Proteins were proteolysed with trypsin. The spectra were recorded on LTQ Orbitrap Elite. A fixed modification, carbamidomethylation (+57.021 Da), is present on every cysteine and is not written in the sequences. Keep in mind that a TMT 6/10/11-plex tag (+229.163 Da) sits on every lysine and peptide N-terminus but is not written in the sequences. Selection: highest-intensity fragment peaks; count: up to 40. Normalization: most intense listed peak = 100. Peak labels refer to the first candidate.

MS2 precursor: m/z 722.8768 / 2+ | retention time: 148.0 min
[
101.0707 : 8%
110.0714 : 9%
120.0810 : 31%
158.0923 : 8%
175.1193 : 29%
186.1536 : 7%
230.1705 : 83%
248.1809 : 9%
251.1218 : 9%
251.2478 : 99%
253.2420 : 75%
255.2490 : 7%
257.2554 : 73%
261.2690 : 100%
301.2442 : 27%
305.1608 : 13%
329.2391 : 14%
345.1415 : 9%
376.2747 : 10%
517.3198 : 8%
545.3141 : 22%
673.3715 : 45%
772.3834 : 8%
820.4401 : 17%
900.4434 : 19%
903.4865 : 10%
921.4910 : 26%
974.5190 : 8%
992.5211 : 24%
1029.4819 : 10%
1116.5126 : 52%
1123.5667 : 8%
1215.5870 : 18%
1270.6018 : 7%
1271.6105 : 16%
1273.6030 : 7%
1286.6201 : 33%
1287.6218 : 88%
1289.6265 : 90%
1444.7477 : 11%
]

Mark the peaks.
101.0707 [imm. Q], 120.0810 [imm. F], 158.0923 [y1-NH3], 175.1193 [y1], 230.1705 [cleaved tag], 301.2442 [a1], 305.1608 [y2-NH3], 329.2391 [b1], 345.1415 [int SEQ], 517.3198 [a3], 545.3141 [b3], 673.3715 [b4], 772.3834 [y6], 820.4401 [b5], 900.4434 [y7], 903.4865 [b6-H2O], 921.4910 [b6], 974.5190 [b7-H2O], 992.5211 [b7], 1029.4819 [y8], 1116.5126 [y9], 1123.5667 [b8], 1444.7477 [precursor]

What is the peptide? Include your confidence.
VSEQFTAMFR (very strong)

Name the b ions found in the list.
b1, b3, b4, b5, b6, b7 and b8.